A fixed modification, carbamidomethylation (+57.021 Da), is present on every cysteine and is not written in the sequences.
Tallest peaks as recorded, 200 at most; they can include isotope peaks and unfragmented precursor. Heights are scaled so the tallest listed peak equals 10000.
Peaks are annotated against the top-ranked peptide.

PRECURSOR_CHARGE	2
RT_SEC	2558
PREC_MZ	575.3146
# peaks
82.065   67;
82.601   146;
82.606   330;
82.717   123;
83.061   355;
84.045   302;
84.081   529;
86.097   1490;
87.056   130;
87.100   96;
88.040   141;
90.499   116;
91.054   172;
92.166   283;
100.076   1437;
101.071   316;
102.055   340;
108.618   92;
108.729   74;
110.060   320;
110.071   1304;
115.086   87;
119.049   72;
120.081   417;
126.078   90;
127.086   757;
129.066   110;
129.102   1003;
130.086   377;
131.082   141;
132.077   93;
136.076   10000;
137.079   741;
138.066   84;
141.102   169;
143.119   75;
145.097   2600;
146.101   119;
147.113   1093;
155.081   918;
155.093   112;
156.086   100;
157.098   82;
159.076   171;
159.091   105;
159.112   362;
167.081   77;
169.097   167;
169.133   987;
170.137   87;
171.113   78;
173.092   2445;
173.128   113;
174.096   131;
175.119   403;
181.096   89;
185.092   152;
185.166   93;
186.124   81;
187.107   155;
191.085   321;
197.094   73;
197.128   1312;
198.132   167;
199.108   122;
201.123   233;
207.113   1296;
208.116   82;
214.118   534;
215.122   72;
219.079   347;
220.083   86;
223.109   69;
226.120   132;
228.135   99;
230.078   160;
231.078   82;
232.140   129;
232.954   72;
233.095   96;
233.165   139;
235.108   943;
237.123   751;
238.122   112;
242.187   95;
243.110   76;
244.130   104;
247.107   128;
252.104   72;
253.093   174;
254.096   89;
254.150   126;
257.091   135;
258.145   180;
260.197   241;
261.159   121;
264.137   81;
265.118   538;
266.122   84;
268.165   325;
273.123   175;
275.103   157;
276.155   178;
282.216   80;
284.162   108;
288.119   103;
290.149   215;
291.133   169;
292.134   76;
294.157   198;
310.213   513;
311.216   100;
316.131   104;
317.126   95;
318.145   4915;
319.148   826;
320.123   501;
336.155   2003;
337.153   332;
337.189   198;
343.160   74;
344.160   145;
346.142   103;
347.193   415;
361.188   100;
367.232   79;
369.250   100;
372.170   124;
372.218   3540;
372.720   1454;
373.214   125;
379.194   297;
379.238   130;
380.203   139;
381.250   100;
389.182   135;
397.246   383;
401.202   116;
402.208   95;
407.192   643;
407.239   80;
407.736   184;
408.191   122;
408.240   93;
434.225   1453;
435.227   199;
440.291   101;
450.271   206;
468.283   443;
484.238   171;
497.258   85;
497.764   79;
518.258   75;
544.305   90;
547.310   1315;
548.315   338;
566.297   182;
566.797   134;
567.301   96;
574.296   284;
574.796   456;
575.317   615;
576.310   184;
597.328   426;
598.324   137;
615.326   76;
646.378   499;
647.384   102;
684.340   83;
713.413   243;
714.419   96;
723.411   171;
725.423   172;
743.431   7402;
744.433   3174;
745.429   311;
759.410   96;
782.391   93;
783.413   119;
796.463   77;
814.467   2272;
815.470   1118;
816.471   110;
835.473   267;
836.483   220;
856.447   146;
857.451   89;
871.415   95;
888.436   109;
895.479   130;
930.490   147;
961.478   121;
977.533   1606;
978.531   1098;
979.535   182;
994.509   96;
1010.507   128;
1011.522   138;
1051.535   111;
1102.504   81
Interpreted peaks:
ion	m/z
E-H2O immonium	84.045
K-NH3 immonium	84.081
L/I immonium	86.097
L/I immonium M+1	87.100
E immonium	102.055
y1-H2O	129.102
y1-NH3	130.086
int(SA-CO)	131.082
Y immonium	136.076
Y immonium M+1	137.079
int(AP-CO)	141.102
a2	145.097
a2 M+1	146.101
y1	147.113
b2-H2O	155.081
b2-H2O M+1	156.086
int(SA)	159.076
int(AP)	169.097
int(PV-CO)	169.133
int(PV-CO) M+1	170.137
b2	173.092
int(IS-CO)	173.128
b2 M+1	174.096
int(PV)	197.128
int(PV) M+1	198.132
int(IS)	201.123
int(YA-CO)	207.113
int(YA-CO) M+1	208.116
int(YA)	235.108
int(TY-CO)	237.123
int(TY-H2O)	247.107
y2-H2O	258.145
int(TY)	265.118
int(TY) M+1	266.122
int(APV)	268.165
y2	276.155
int(SAE)	288.119
int(PVI)	310.213
int(PVI) M+1	311.216
b3-H2O	318.145
b3-H2O M+1	319.148
b3	336.155
y3	347.193
y7++	372.218
y7++ M+1	372.720
int(APVI)	381.250
b4-H2O	389.182
int(PVIS)	397.246
int(ISAE)	401.202
b4	407.192
y8++	407.736
b4 M+1	408.191
y8++ M+1	408.240
y4	434.225
y4 M+1	435.227
int(PVISA)	468.283
y5	547.310
y5 M+1	548.315
int(PVISAE)	597.328
y6	646.378
y6 M+1	647.384
y7-H2O	725.423
y7	743.431
y7 M+1	744.433
y8-H2O	796.463
y8	814.467
y8 M+1	815.470
y8 M+2	816.471
y9	977.533
y9 M+1	978.531
y9 M+2	979.535
Possible sequences: {"ATYAPVISAEK": "high, 99%"}
Error: +6.0 ppm
Intensity explained: 75%
Backbone bonds with an ion: 9 of 10
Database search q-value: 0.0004
Measured neutral mass: 1148.615 Da
Peptide ends: one end was not made by the enzyme
Stretches of unproven order: A1-T2

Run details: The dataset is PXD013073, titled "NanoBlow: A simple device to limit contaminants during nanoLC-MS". Sample origin: Mus musculus. Sample details: material: brain tryptic digest; dose: 100 ng peptide injected. Cleavage enzyme: trypsin. The fragmentation method was HCD, and the measurements were made on Q Exactive.